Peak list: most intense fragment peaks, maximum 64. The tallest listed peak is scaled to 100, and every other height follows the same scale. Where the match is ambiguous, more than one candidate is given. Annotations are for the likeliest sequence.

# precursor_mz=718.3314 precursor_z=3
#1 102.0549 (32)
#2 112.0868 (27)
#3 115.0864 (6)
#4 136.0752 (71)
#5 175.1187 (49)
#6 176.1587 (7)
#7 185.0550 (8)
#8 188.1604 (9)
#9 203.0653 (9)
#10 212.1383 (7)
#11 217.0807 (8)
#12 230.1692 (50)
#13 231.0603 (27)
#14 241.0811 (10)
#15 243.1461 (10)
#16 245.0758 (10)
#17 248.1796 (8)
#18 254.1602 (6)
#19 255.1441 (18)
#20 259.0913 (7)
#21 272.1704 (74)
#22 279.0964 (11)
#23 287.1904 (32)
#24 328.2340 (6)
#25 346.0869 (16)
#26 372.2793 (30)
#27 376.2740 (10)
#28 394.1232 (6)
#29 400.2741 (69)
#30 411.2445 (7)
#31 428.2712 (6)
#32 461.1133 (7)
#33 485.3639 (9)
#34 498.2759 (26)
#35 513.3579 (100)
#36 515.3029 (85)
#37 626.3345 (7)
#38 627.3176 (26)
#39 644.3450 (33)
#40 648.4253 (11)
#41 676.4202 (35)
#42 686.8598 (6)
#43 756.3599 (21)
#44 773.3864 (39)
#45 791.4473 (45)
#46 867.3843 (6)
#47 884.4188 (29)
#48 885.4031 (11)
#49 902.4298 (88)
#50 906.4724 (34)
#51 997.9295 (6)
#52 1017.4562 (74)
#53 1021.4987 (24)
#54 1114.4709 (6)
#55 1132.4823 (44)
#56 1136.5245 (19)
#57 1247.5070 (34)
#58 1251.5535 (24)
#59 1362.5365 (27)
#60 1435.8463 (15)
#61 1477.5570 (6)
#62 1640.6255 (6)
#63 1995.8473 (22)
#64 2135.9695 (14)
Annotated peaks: 175.12 y1, 272.17 y2, 428.27 y3, 515.30 y4, 644.35 y5, 773.39 y6, 902.43 y7, 1017.46 y8, 1132.48 y9, 1247.51 y10, 1362.54 y11, 1477.56 y12, 1640.63 y13, 287.19 b1, 400.27 b2, 513.36 b3, 676.42 b4, 791.45 b5, 906.47 b6, 1021.50 b7, 1136.52 b8, 1251.55 b9, 254.16 y2-H2O, 255.14 y2-NH3, 411.24 y3-NH3, 498.28 y4-NH3, 626.33 y5-H2O, 627.32 y5-NH3, 756.36 y6-NH3, 884.42 y7-H2O, 885.40 y7-NH3, 1114.47 y9-H2O, 372.28 a2, 485.36 a3, 648.43 a4, 203.07 int. DD-CO, 217.08 int. ES, 231.06 int. DD, 241.08 int. EE-H2O, 245.08 int. DE, 259.09 int. EE, 279.10 int. YD, 346.09 int. DDD, 394.12 int. YDD, 461.11 int. DDDD, 102.05 Imm-E, 112.09 Imm-R-NH3, 136.08 Imm-Y, 230.17 tag ion
Best match: (tmt)-GILYDDDDDEEESRPR [high, 99%]
Modifications: a TMT 6/10/11-plex tag on the N-terminus; Precursor error: -1.6 ppm; Share of listed intensity explained: 91%; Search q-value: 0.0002; Protein match: DNA replication licensing factor MCM2 (NEMVEDRAFT_v1g191344, A7SMI2); Protein's organism: Nematostella vectensis; Precursor neutral mass: 2151.972 Da; Stretches of unproven order: none

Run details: Organism(s): Nematostella vectensis. Mesoglea decellularized with N-lauryl-sarcosinate and water washes; proteins solubilized in 1 M DTT at 90 °C, TCA precipitated, SP3 trypsin digestion, TMT10plex labelling pooled as TMT9plex, offline high pH RP fractionation, LC-MS/MS on Q Exactive. Sample conditions: material: decellularized mesoglea (extracellular matrix). Proteolysis: trypsin. Instrument used: Q Exactive.